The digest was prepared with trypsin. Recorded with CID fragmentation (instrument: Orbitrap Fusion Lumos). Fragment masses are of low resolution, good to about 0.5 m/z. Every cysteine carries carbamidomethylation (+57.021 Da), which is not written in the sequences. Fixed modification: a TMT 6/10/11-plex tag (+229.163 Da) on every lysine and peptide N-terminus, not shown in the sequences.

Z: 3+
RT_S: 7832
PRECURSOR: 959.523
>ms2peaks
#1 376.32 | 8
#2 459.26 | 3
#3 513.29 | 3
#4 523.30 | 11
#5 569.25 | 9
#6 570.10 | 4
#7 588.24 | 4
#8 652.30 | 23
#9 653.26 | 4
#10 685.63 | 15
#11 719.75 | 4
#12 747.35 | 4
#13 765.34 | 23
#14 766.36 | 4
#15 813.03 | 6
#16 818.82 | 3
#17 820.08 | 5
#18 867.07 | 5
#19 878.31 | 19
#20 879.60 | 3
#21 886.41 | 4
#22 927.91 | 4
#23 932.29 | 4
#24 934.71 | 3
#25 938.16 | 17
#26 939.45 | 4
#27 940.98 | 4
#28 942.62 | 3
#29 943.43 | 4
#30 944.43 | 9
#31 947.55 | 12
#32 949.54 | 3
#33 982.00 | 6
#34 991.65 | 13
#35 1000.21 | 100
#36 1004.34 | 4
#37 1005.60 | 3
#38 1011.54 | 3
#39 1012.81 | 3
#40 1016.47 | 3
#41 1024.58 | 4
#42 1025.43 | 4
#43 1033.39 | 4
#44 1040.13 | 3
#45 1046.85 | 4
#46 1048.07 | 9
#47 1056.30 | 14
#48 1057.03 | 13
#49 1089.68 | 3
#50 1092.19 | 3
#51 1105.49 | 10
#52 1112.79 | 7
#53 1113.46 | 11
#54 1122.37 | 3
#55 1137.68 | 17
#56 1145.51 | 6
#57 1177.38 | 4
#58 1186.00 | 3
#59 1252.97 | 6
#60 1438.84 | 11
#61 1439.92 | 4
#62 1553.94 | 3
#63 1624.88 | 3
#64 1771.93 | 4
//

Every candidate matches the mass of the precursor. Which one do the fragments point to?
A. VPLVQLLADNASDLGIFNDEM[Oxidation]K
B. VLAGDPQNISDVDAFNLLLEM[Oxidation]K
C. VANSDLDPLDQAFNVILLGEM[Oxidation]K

B, peptide VLAGDPQNISDVDAFNLLLEM[Oxidation]K. Matches (b and y ions) = 7 for A, 19 for B and 5 for C.

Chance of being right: 99%
Ion assignments:
y1	376.32
b3	513.29
y2	523.30
b9++	569.25
y3	652.30
y3 M+1	653.26
b5	685.63
y4	765.34
y4 M+1	766.36
b14++	813.03
y5	878.31
b15++	886.41
b16++	943.43
y6	991.65
b17++	1000.21
b8	1024.58
y16++	1048.07
b18++	1056.30
y7	1105.49
b19++	1113.46
b9	1137.68
y10 or b12	1438.84
b13	1553.94
b14	1624.88
b15	1771.93